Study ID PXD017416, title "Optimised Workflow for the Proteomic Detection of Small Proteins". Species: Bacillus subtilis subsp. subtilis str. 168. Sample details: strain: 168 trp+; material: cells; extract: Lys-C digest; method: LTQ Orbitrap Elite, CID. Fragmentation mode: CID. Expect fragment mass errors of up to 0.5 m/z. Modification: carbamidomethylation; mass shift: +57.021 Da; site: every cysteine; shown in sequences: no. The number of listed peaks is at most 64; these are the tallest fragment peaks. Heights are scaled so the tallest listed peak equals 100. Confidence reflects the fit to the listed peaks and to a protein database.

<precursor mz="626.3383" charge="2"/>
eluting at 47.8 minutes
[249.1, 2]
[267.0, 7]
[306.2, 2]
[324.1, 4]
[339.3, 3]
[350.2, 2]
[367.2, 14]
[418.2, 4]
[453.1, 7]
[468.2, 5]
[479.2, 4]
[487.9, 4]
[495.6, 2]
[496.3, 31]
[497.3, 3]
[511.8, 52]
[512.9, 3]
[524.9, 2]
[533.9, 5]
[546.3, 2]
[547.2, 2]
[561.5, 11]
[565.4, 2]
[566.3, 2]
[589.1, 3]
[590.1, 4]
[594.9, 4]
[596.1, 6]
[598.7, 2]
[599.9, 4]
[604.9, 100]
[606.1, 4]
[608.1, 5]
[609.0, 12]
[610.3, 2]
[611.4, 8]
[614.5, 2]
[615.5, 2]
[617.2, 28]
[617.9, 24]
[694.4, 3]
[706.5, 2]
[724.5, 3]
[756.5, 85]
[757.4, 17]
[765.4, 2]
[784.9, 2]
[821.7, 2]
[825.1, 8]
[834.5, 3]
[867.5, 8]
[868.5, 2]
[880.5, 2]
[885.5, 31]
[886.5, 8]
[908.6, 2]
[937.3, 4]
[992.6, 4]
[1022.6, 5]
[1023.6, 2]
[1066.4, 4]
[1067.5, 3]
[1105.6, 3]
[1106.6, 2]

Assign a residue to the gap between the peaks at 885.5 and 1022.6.
It works out to 137.1, which fits histidine (H) (residue mass 137.1).

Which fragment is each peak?
- 418.2: y4
- 546.3: y5
- 756.5: y7
- 885.5: y8
- 1022.6: y9
- 511.8: y9^2
- 561.5: y10^2
- 367.2: b3
- 496.3: b4
- 834.5: b7
- 992.6: b9
- 1105.6: b10
- 867.5: y8-H2O
- 339.3: a3
- 468.2: a4
- 617.2: precursor-H2O^2
- 497.3: b4 iso1
- 757.4: y7 iso1
- 886.5: y8 iso1
- 1023.6: y9 iso1
- 1106.6: b10 iso1

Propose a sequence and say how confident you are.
{"[Carbamyl]-SVHEPLQTGIK": "high"}

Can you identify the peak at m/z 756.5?
The peak at m/z 756.5 belongs to y7, i.e. the last 7 residues (PLQTGIK), charge 1+.

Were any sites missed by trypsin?
It has none.